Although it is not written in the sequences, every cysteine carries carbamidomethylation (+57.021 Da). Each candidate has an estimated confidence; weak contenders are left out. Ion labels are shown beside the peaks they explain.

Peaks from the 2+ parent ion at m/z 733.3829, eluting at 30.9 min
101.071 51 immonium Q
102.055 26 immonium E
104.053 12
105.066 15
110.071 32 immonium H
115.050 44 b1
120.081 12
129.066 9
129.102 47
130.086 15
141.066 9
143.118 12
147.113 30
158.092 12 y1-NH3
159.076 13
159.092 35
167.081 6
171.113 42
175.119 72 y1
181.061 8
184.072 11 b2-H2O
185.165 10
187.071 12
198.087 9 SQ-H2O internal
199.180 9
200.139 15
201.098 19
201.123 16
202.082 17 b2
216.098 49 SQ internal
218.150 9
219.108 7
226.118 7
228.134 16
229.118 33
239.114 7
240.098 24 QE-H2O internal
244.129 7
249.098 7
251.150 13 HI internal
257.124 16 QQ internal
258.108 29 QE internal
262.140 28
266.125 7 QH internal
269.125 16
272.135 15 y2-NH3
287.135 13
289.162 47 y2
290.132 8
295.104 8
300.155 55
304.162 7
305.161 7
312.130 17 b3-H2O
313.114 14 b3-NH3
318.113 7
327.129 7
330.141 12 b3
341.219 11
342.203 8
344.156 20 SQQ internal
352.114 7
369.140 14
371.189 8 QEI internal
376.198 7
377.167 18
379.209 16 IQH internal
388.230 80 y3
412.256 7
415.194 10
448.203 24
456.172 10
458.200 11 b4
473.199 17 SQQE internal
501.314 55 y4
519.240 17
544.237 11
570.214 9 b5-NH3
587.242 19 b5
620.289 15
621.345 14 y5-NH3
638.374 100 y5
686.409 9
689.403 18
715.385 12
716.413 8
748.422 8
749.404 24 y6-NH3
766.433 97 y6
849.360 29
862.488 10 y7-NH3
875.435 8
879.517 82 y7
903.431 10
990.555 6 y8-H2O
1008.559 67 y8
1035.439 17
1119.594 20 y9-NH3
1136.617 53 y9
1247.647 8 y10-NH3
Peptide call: (+43.01)-ASQQEIQHIVNR
ID confidence: near certain
PTMs: carbamylation on the N-terminus
Elemental formula: C60H100N22O21
Theoretical neutral mass: 1464.7433 Da
Bonds covered: 11 of 11
Source protein: CCR4-NOT transcription complex subunit 1 (CNOT1, A5YKK6)
Location: 27-38
Organism: Homo sapiens
Neutral mass: 1464.751 Da
Order not shown by the fragments: none

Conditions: The sample under study is from Homo sapiens. Sample details: clinical group: histologically normal; time: adult; material: CD4+ T cells; extract: basic reversed-phase peptide fractionation; method: basic reversed-phase fractionation, LTQ Orbitrap Velos; fraction: 17. Digested with trypsin. Peptides were fragmented with HCD.